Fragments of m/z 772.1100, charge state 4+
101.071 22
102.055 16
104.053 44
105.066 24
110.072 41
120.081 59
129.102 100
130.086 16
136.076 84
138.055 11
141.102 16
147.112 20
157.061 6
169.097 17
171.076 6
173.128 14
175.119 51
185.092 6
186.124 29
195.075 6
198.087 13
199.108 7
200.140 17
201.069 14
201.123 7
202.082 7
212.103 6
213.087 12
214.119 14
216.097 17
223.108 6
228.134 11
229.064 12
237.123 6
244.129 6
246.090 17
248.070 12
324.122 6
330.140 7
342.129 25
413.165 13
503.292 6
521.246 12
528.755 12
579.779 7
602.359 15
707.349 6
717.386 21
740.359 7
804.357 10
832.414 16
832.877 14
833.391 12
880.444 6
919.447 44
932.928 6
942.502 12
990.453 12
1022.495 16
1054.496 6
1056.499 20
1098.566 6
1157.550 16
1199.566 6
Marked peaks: 175.119 = y1+ +R; 503.292 = y4+ +TQV; 602.359 = y5+ +V; 717.386 = y6+ +D; 832.414 = y7+ +D; 919.447 = y8+ +S; 1056.499 = y9+ +H; 528.755 = y9++; 1157.550 = y10+ +T; 832.877 = y15++; 932.928 = y17++ +SL; 990.453 = y18++ +D; 1054.496 = y19++ +K; 246.090 = b2+ +MN; 229.064 = b2-NH3+; 173.128 = internal-LS-CO; 198.087 = internal-SQ-H2O; 200.140 = internal-NL-CO; 201.123 = internal-LS; 202.082 = internal-NS; 216.097 = internal-SQ; 228.134 = internal-NL; 244.129 = internal-KD; 330.140 = internal-NSQ; 101.071 = imm(Q); 102.055 = imm(E); 104.053 = imm(M); 110.072 = imm(H); 136.076 = imm(Y)
Leading candidate: MNSQNLSTTKDSLGAYSETHSDDVTQVR picked at isotope +1 (0.85)
Elemental formula: C125H202N38O51S
Protein: WD repeat-containing protein 89 (WDR89, Q96FK6)
Residues: 150-177
Measured neutral mass: 3084.411 Da (M+1 peak)
Order taken from the database: M1-N2, S3-T9, S12-L13, G14-E18, T25-V27

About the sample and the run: Source organism: Homo sapiens. The sample: material: peripheral blood mononuclear cells; treatment: inflammatory stimulation; extract: nuclear proteins; method: Q Exactive LC-MS/MS. Proteolytic enzyme: trypsin. The experiment used HCD for fragmentation.